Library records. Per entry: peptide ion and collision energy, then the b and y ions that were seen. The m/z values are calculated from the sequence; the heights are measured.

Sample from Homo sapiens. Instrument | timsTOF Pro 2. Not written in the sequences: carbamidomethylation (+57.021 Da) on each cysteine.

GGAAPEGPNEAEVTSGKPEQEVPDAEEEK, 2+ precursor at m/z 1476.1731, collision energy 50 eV
534.241	68	y4
605.278	49	y5
817.357	26	y7
880.380	28	b10
951.417	23	b11
1399.622	100	y12

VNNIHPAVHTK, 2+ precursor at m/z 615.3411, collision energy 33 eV
328.162	86	b3
385.219	37	y3
484.288	37	y4
652.378	82	y6
746.394	46	b7
789.437	37	y7
845.463	100	b8
902.521	19	y8

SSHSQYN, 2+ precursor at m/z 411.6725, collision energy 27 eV
312.130	100	b3
399.162	54	b4
424.183	47	y3
527.221	93	b5
690.284	54	b6

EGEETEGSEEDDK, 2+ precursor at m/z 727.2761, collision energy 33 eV
262.140	18	y2
316.114	26	b3
377.167	21	y3
445.157	27	b4
506.209	27	y4
546.204	16	b5
635.252	17	y5
675.247	15	b6
722.284	31	y6
732.268	19	b7
779.305	100	y7
819.300	16	b8
908.348	30	y8
948.343	20	b9
1009.396	28	y9
1077.385	15	b10
1138.438	16	y10
1192.412	3	b11

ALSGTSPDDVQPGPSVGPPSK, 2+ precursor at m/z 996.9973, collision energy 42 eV
331.198	100	y3
428.250	84	y4
430.230	86	b5
485.272	88	y5
517.262	22	b6
584.340	53	y6
729.341	73	b8
768.425	45	y8
825.446	90	y9
844.368	24	b9
922.499	88	y10
943.437	51	b10
1050.558	76	y11
1071.495	20	b11
1149.626	20	y12

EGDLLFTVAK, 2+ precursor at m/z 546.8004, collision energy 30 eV
218.150	13	y2
302.098	6	b3
317.218	13	y3
415.182	10	b4
418.266	30	y4
528.266	4	b5
565.334	100	y5
675.335	2	b6
678.419	74	y6
776.383	1	b7
791.503	18	y7
875.451	2	b8
906.529	8	y8
963.551	3	y9

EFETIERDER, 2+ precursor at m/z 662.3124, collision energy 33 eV
277.118	13	b2
304.162	100	y2
406.161	64	b3
575.290	68	y4
704.332	71	y5
817.416	60	y6
905.436	15	b7
1020.463	33	b8

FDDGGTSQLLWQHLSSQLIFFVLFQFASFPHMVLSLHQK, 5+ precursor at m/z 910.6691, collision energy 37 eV
275.171	34	y2
378.130	48	b3
412.230	8	y3
743.341	32	b13²⁺
747.898	31	y13²⁺
821.432	59	y14²⁺
843.400	30	b15²⁺
885.461	36	y15²⁺
950.945	20	b17²⁺
958.996	100	y16²⁺
1007.487	34	b18²⁺
1015.538	21	y17²⁺
1064.029	8	b19²⁺
1065.072	51	y18²⁺
1137.563	9	b20²⁺
1211.097	27	b21²⁺

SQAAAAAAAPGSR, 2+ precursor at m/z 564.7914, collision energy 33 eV
216.098	73	b2
262.151	45	y2
358.172	18	b4
416.225	73	y4
429.209	38	b5
487.262	100	y5
558.299	73	y6
629.337	51	y7
700.374	65	y8
771.411	49	y9
842.448	22	y10
913.485	42	y11

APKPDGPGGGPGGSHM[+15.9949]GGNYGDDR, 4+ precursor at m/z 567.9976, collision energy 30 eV
290.146	50	y2
297.192	27	b3
389.198	46	b9²⁺
405.173	31	y3
417.709	34	b10²⁺
462.194	38	y4
466.235	27	b11²⁺
500.693	56	y9²⁺
509.272	25	b5
566.293	100	b6
569.223	41	y10²⁺
612.739	75	y11²⁺
625.258	47	y5
635.302	35	b15²⁺
641.249	47	y12²⁺
663.346	17	b7
669.760	73	y13²⁺
718.286	41	y14²⁺
720.367	25	b8
737.331	8	b17²⁺
739.301	8	y6
746.797	18	y15²⁺
775.308	47	y16²⁺
777.389	26	b9
796.322	46	y7
803.819	22	y17²⁺
822.863	31	b19²⁺
834.410	40	b10
853.344	56	y8
880.856	21	y19²⁺
938.369	18	y20²⁺
986.896	18	y21²⁺
1000.379	18	y9